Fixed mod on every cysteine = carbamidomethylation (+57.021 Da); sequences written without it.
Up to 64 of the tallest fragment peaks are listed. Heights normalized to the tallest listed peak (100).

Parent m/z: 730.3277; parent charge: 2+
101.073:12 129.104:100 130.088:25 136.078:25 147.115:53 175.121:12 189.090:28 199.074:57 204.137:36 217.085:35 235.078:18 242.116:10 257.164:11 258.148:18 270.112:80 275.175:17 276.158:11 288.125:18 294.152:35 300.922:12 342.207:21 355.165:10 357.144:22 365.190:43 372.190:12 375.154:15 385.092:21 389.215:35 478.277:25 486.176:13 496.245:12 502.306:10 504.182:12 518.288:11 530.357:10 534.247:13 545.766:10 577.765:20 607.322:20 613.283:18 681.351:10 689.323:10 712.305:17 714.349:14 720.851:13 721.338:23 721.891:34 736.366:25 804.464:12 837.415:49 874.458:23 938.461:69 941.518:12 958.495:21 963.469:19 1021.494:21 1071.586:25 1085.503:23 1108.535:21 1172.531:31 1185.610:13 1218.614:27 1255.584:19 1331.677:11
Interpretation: DTASM[Oxidation]TTEELAM[Oxidation]K - 99%
Mods: oxidation on M5 and oxidation on M12 | Formula: C57H98N14O26S2 | Monoisotopic mass: 1458.6218 Da | Backbone bonds with an ion: 11 of 12 | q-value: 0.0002 | Order not shown by the fragments: D1-T2
Labelled peaks:
101.073 12 unknown
129.104 100 y1-18
130.088 25 y1-17
136.078 25 unknown
147.115 53 y1
175.121 12 unknown
189.090 28 a2
199.074 57 b2-18
204.137 36 unknown
217.085 35 b2
235.078 18 int. SM[Oxidation]
242.116 10 unknown
257.164 11 unknown
258.148 18 unknown
270.112 80 b3-18
275.175 17 unknown
276.158 11 unknown
288.125 18 b3
294.152 35 y2
300.922 12 unknown
342.207 21 unknown
355.165 10 unknown
357.144 22 b4-18
365.190 43 y3
372.190 12 unknown
375.154 15 b4
385.092 21 unknown
389.215 35 unknown
478.277 25 y4
486.176 13 unknown
496.245 12 unknown
502.306 10 unknown
504.182 12 b5-18
518.288 11 unknown
530.357 10 unknown
534.247 13 y9-18^2
545.766 10 unknown
577.765 20 y10-18^2
607.322 20 y5
613.283 18 y11-18^2
681.351 10 unknown
689.323 10 unknown
712.305 17 unknown
714.349 14 unknown
720.851 13 unknown
721.338 23 unknown
721.891 34 unknown
736.366 25 y6
804.464 12 unknown
837.415 49 y7
874.458 23 y8-64
938.461 69 y8
941.518 12 unknown
958.495 21 unknown
963.469 19 unknown
1021.494 21 y9-64
1071.586 25 unknown
1085.503 23 y9
1108.535 21 y10-64
1172.531 31 y10
1185.610 13 unknown
1218.614 27 unknown
1255.584 19 unknown
1331.677 11 unknown
Probable co-eluting peptide: KLGDENTSLINQK, charge 2, m/z 730.40; its peaks: y2 275.175, y4 502.306, b9 958.495, b10 1071.586, y11 1218.614

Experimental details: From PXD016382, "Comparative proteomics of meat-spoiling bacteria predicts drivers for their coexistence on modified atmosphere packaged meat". Sample conditions: material: bacterial cells; medium: meat simulation medium; time: exponential growth phase. Proteolytic enzyme: trypsin. Acquired on Q Exactive HF-X with HCD.